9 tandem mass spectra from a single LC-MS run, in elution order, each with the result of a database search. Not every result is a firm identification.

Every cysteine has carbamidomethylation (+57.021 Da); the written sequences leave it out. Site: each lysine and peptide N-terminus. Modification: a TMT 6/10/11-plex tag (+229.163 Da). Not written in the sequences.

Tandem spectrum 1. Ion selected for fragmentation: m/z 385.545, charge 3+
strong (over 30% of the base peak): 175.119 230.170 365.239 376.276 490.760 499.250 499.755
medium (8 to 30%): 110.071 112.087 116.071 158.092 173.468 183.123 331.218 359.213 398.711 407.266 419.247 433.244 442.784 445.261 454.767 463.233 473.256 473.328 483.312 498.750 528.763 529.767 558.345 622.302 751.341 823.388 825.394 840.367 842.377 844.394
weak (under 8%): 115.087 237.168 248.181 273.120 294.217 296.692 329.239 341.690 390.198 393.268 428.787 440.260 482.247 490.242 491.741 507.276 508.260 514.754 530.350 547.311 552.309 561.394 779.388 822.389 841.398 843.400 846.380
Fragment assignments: nothing assigned
Ranking: unknown
Neutral mass: 1153.613 Da

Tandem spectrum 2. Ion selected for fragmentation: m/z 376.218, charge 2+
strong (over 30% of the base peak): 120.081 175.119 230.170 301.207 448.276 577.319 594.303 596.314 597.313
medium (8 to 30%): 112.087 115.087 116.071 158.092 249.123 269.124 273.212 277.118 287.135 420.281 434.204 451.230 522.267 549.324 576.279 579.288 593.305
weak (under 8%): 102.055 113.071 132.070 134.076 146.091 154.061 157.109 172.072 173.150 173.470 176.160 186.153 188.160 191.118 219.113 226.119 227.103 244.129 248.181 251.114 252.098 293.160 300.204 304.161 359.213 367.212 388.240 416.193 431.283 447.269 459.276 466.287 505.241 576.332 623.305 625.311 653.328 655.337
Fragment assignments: nothing assigned
Ranking: no confident match
Neutral mass: 750.421 Da

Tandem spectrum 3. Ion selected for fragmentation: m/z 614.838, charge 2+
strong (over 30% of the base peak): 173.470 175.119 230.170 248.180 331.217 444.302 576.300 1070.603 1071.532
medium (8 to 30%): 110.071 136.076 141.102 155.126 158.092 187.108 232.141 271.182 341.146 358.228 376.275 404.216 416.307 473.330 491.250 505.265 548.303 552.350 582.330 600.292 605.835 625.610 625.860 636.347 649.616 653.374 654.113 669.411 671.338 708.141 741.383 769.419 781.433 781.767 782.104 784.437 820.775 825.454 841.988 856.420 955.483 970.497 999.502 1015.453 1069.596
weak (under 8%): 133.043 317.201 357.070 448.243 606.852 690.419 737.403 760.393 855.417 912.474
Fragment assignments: 175.12 = y1 +R, 653.37 = y6, 781.43 = y8 +GA, 912.47 = y9 +M, 317.20 = b1 +S, 448.24 = b2 +M, 505.27 = b3 +G, 576.30 = b4 +A, 955.48 = b8, 158.09 = y1-NH3, 636.35 = y6-NH3, 548.30 = a4, 605.84 = p-H2O(2+), 230.17 = intact tag
Ranking:
1. SMGAPPQGVR: medium
Neutral mass: 1227.661 Da

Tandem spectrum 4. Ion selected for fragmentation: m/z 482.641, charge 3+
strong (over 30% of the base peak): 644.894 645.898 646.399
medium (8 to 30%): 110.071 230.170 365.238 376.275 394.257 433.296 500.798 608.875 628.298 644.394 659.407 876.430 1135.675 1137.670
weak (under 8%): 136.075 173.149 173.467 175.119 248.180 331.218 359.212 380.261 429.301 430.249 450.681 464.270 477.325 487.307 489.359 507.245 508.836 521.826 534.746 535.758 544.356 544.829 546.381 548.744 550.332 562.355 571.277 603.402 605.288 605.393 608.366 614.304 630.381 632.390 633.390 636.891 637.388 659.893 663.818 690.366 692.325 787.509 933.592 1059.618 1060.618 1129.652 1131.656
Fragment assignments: nothing assigned
Ranking: not identified
Neutral mass: 1444.901 Da

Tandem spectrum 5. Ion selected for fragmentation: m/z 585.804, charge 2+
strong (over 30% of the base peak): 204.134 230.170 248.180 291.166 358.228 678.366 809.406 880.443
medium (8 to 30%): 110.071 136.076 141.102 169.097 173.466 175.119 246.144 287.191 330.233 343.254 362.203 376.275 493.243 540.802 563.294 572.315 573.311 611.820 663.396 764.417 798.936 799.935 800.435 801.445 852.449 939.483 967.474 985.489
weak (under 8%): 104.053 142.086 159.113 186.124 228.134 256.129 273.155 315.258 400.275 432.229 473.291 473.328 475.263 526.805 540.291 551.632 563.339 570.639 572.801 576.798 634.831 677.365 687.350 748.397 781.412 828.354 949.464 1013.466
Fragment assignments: nothing assigned
Ranking: unknown
Neutral mass: 1169.593 Da

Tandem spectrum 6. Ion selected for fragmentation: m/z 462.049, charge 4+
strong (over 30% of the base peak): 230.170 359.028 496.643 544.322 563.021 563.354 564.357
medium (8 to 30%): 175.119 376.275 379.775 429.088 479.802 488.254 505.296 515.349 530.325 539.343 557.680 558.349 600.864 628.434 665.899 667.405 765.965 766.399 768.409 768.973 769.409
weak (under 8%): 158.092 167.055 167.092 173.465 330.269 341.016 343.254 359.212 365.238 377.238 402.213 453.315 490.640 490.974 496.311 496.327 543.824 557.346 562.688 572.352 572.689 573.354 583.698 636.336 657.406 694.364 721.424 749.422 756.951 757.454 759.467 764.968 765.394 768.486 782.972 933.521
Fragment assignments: 376.28 = y1 +K, 379.78 = y4(2+) +ILR, 453.32 = y7(3+) +IKE, 496.33 = y8(3+) +E, 359.21 = b1 +E, 488.25 = b2 +E, 479.80 = b4(2+) +IK, 544.32 = b5(2+) +E, 600.86 = b6(2+) +I, 657.41 = b7(2+) +L, 490.64 = b8(3+) +R, 515.35 = y2-NH3, 628.43 = y3-NH3, 230.17 = intact tag, 490.97 = b8(3+) 13C
Ranking:
1. EEIKEILRK: fairly high
Modified residues: only the fixed ones; Share of listed intensity explained: 27%; Cleavages seen: 7 of 8; Protein match: C2H2-type domain-containing protein (CTHT_0063690, G0SEG7); Protein's organism: Chaetomium thermophilum; Neutral mass: 1844.167 Da

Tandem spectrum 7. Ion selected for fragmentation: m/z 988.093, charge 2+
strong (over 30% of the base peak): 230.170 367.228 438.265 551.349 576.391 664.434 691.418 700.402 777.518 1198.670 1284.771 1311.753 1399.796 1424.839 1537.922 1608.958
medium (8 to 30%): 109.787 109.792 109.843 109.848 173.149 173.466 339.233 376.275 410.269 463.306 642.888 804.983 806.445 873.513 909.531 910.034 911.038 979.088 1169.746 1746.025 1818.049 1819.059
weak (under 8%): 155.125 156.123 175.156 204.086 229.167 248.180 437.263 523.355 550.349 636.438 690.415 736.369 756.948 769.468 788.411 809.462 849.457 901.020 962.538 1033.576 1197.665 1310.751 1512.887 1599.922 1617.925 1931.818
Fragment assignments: nothing assigned
Ranking: not identified
Neutral mass: 1974.171 Da

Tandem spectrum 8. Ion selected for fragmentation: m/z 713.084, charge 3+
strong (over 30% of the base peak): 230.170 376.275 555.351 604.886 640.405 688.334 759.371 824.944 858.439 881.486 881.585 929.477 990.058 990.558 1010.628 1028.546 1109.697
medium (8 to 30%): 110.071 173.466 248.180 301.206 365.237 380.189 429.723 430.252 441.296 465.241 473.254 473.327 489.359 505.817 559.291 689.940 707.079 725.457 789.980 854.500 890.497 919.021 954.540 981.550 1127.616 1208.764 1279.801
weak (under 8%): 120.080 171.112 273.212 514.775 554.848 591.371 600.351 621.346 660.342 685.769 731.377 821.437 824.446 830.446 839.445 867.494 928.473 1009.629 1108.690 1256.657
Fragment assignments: nothing assigned
Ranking: no peptide assigned
Neutral mass: 2136.230 Da

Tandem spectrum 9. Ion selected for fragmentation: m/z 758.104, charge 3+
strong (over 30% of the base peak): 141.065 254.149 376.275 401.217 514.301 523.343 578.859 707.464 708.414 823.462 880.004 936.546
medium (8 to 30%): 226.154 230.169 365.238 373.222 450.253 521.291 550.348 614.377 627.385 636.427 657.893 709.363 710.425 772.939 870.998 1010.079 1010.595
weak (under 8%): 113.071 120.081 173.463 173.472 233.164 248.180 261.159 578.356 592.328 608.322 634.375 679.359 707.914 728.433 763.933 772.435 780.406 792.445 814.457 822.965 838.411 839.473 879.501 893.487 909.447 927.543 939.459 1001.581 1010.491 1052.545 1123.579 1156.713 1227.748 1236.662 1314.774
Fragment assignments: nothing assigned
Ranking: no peptide assigned
Neutral mass: 2271.290 Da

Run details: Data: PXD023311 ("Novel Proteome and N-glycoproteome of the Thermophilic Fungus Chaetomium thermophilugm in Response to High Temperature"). Taxonomy: Thermochaetoides thermophila. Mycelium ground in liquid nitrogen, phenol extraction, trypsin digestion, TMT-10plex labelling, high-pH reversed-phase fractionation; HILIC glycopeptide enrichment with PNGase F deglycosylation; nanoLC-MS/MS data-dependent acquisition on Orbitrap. Sample details: strain: CGMCC 3.17990; material: mycelium; medium: CCM medium; time: 3 days growth; temperature: 30, 50 and 55 °C mixed in one TMT set; fraction: 15. The protease used was trypsin. Measured on Q Exactive Plus (HCD).